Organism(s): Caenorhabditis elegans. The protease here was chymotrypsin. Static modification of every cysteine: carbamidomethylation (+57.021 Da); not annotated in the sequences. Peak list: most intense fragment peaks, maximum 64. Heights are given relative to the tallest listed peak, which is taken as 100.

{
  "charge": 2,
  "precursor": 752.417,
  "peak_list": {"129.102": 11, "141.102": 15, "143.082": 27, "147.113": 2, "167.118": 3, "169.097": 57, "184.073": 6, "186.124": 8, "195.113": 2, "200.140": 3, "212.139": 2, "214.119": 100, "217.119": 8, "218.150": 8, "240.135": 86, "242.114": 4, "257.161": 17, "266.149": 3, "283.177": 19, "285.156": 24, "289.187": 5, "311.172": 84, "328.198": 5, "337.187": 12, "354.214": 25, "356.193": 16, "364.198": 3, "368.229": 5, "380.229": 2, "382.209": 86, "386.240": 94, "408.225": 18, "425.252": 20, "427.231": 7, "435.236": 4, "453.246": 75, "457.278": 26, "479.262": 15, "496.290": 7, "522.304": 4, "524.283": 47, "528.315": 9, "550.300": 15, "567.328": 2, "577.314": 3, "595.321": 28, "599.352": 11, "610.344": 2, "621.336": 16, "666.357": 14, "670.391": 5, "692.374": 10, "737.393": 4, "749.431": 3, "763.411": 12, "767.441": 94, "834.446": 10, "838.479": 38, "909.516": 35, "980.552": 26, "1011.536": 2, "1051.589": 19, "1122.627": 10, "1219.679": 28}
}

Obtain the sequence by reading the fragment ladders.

The 2+ precursor at m/z 752.417 corresponds to a neutral mass of 1502.819 Da.

y series, C-terminal residue first, counted from water plus a proton (19.018):
y1 147.113: +128.095 = K
y2 218.150: +71.037 = A
y3 289.187: +71.037 = A
y4 386.240: +97.053 = P
y5 457.278: +71.038 = A
y6 528.315: +71.037 = A
y7 599.352: +71.037 = A
y8 670.391: +71.039 = A
y9 767.441: +97.050 = P
y10 838.479: +71.038 = A
y11 909.516: +71.037 = A
y12 980.552: +71.036 = A
y13 1051.589: +71.037 = A
y14 1122.627: +71.038 = A
y15 1219.679: +97.052 = P
MH+ exceeds the last y ion by 284.15, corresponding to a gap that could be Q + R

b series, N-terminal residue first, counted from a proton (1.007):
b2 143.082: +142.075 = a mass that would fit A + A
b3 214.119: +71.037 = A
b4 285.156: +71.037 = A
b5 382.209: +97.053 = P
b6 453.246: +71.037 = A
b7 524.283: +71.037 = A
b8 595.321: +71.038 = A
b9 666.357: +71.036 = A
b10 737.393: +71.036 = A
b11 834.446: +97.053 = P

Reading, N- to C-terminus: {142.075}AAPAAAAAPAAAAPAAK (unresolved stretches are given as masses).

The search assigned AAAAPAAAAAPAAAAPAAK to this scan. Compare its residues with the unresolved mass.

AA weighs 142.074, for the gap of 142.075.
Its calculated mass is 1502.821 Da, and the precursor gives 1502.819.

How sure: 99%
What each peak is: b_3 (214.119), y_9 (767.441), y_4 (386.240), internal AAP (240.135), b_5 (382.209), internal AAAP (311.172), b_6 (453.246), internal AP (169.097), b_7 (524.283), y_10 (838.479), y_11 (909.516), y_15 (1219.679), b_8 (595.321), b_2 (143.082), y_5 (457.278), y_12 (980.552), a_5 (354.214), b_4 (285.156), a_6 (425.252), y_13 (1051.589), a_4 (257.161), internal PAAAAP (479.262), internal AP-28 (141.102), b_9 (666.357), y_7 (599.352), y_1-18 (129.102), y_14 (1122.627), b_11 (834.446), y_6 (528.315), y_2 (218.150), a_3 (186.124), a_7 (496.290), y_3 (289.187), y_4-18 (368.229), y_8 (670.391), b_6-18 (435.236), b_10 (737.393), b_5-18 (364.198), y_2-18 (200.140), b_8-18 (577.314), y_1 (147.113), y_15^2+ (610.344), a_8 (567.328)